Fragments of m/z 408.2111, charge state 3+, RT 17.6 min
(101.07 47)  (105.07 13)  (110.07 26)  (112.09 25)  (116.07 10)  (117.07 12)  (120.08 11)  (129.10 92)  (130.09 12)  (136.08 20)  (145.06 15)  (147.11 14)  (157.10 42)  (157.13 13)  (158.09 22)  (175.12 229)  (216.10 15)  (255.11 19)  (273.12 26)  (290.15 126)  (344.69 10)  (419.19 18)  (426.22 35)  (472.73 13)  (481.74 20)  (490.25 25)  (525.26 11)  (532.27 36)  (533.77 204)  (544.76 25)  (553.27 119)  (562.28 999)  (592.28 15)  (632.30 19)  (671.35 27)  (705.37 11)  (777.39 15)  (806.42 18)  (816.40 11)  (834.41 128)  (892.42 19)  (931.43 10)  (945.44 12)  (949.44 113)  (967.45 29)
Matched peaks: 175.12 -> y1 +R; 290.15 -> y2 +D; 419.19 -> y3 +E; 532.27 -> y4 +L; 344.69 -> y5^2 +R; 426.22 -> y6^2 +Y; 490.25 -> y7^2 +Q; 533.77 -> y8^2 +S; 562.28 -> y9^2 +G; 157.10 -> b2 +VG; 158.09 -> y1-NH3; 273.12 -> y2-NH3; 671.35 -> y5-NH3; 834.41 -> y6-NH3; 481.74 -> y7-NH3^2; 525.26 -> y8-NH3^2; 553.27 -> y9-H2O^2; 129.10 -> a2; 117.07 -> int(GS-CO); 145.06 -> int(GS); 216.10 -> int(SQ); 101.07 -> Q immonium; 112.09 -> R-NH3 immonium; 136.08 -> Y immonium
Plausible peptides:
- VGSQYRLEDR (prob. 99%)
Modified residues: none
Calculated monoisotopic mass: 1221.6102 Da
Explained intensity: 84%
Bond coverage: 9 of 9
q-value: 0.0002
Measured neutral mass: 1221.611 Da

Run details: The protease used was trypsin. What were the spectra measured on? Q Exactive HF-X.